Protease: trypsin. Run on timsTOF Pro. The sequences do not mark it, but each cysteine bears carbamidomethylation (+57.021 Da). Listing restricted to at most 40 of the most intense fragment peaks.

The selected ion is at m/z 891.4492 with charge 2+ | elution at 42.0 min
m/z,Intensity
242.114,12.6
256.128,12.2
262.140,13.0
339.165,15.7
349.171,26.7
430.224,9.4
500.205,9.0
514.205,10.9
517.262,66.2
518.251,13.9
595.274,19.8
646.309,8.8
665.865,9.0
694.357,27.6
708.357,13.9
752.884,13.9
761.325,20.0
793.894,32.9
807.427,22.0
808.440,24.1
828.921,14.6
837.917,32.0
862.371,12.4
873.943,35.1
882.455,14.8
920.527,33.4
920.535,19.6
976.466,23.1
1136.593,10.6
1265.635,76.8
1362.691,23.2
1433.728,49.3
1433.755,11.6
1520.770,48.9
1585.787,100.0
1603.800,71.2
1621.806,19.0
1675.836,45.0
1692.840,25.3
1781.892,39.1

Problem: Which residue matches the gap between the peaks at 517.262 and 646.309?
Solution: The gap amounts to 129.047; the matching residue is glutamate (E) at residue mass 129.043.

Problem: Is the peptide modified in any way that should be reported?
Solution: None.

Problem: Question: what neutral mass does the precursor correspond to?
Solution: Take the m/z, subtract 1.00728, multiply what remains by 2, and you get 1780.884 Da.

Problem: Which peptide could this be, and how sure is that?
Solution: SADAIHVLLTDEPASTAA - near certain

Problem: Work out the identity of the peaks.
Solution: 262.140 y3, 349.171 y4, 517.262 y6, 646.309 y7, 761.325 y8, 862.371 y9, 595.274 b6, 694.357 b7, 807.427 b8, 920.527 b9, 1136.593 b11, 1265.635 b12, 1362.691 b13, 1433.728 b14, 1520.770 b15, 1621.806 b16, 1692.840 b17, 708.357 b14-H2O++, 1603.800 b16-H2O, 837.917 b17-H2O++, 882.455 precursor-H2O++, 1781.892 precursor, 256.128 int PAS

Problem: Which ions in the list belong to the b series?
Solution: b6, b7, b8, b9, b11, b12, b13, b14, b15, b16 and b17.

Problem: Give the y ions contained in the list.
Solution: y3, y4, y6, y7, y8 and y9.

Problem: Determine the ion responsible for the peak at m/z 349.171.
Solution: The signal at m/z 349.171 is annotated y4: the last 4 residues (STAA), charge 1+.